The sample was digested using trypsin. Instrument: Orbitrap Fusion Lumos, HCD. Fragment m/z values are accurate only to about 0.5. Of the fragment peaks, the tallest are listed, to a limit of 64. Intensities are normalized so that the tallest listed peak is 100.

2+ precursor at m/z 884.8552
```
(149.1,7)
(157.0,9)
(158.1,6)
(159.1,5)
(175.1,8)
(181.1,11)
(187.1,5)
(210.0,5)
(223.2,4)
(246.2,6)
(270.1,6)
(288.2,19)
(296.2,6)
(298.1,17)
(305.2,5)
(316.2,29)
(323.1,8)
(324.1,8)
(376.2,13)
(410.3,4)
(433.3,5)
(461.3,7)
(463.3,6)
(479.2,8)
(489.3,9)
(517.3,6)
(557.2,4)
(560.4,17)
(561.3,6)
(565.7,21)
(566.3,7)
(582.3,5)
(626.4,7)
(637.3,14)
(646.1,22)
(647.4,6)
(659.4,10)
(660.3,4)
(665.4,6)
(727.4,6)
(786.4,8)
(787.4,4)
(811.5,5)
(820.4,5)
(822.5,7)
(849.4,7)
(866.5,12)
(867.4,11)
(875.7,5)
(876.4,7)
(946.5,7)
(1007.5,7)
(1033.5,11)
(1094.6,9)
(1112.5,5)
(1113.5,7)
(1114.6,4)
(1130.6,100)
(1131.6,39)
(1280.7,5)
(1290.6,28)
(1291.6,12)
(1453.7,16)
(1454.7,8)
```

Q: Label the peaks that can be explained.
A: 175.1 is y1+; 288.2 is a2+; 298.1 is b2-H2O+; 316.2 is b2+; 376.2 is y3+; 461.3 is b3-H2O+; 479.2 is b3+; 489.3 is y4+; 517.3 is y8++; 565.7 is y9++; 626.4 is y5+; 646.1 is y10++; 727.4 is y11++; 786.4 is y6+; 787.4 is y6+ isotope; 820.4 is y12++; 946.5 is y7+; 1033.5 is y8+; 1112.5 is y9-H2O+; 1113.5 is y9-NH3+; 1114.6 is y9-NH3+ isotope; 1130.6 is y9+; 1131.6 is y9+ isotope; 1290.6 is y10+; 1291.6 is y10+ isotope; 1453.7 is y11+; 1454.7 is y11+ isotope

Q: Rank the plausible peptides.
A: EWYC[+57.0215]PSC[+57.0215]C[+57.0215]HINSR
ID confidence: secure
Close rivals: none

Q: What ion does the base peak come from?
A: m/z 1130.6, ion y9+, the last 9 residues (PSCCHINSR), charge 1+.

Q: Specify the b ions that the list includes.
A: b2 and b3.

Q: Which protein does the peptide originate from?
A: RanBP2-type domain-containing protein (Tb10.70.1120, Q38B22), residues 230 to 242.

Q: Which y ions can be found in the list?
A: y1, y3, y4, y5, y6, y7, y8, y9, y10, y11 and y12.